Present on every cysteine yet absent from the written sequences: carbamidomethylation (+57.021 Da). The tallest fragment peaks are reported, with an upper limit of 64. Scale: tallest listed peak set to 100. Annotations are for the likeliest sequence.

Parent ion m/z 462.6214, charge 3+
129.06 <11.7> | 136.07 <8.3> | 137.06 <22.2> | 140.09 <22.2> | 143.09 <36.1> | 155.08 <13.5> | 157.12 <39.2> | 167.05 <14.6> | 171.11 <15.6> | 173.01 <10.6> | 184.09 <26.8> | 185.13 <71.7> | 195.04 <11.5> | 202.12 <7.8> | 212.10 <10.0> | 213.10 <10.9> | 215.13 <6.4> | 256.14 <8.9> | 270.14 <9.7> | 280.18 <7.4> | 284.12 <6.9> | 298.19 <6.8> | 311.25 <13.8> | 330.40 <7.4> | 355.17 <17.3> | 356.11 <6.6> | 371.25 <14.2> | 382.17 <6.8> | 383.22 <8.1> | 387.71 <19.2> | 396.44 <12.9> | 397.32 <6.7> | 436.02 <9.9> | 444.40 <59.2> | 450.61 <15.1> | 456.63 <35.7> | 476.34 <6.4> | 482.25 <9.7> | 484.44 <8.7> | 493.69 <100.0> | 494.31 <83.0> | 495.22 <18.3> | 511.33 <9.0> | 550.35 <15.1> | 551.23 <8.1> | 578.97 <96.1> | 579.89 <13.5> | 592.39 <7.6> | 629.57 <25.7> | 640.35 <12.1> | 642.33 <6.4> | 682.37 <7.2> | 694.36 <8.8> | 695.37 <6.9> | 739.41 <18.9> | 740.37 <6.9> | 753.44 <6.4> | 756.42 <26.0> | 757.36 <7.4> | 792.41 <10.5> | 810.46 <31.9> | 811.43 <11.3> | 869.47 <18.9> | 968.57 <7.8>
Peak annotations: 167.05 y1-H2O | 185.13 y1 | 202.12 a2 | 212.10 b2-H2O | 213.10 b2-NH3 | 270.14 b3-NH3 | 280.18 y2-H2O | 298.19 y2 | 382.17 b4-H2O | 383.22 b4-NH3 | 387.71 y6 2+ | 444.40 y7 2+ | 456.63 precursor-H2O 3+ | 476.34 y4-H2O | 482.25 b5-NH3 | 493.69 y8 2+ | 494.31 y4 | 550.35 y9 2+ | 578.97 y10 2+ | 592.39 b11-H2O 2+ | 629.57 y11 2+
Putative peptide: QTGIVLNR(+10)PVLR(+10), probability 0.99
Mods: a heavy SILAC label on R8 and a heavy SILAC label on R12; Formula: C48[13C]12H108N12[15N]8O16; Error: +0.4 ppm; Intensity explained: 51%; Bond coverage: 9 of 11; Protein: Splicing factor 3B subunit 2 (SF3B2, Q13435); Taxon: Homo sapiens; Residues whose order the peaks leave open: N7-R8, P9-V10

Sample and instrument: Sample organism: Homo sapiens. MS/MS acquired on Orbitrap Fusion. Fragment m/z values are accurate only to about 0.5.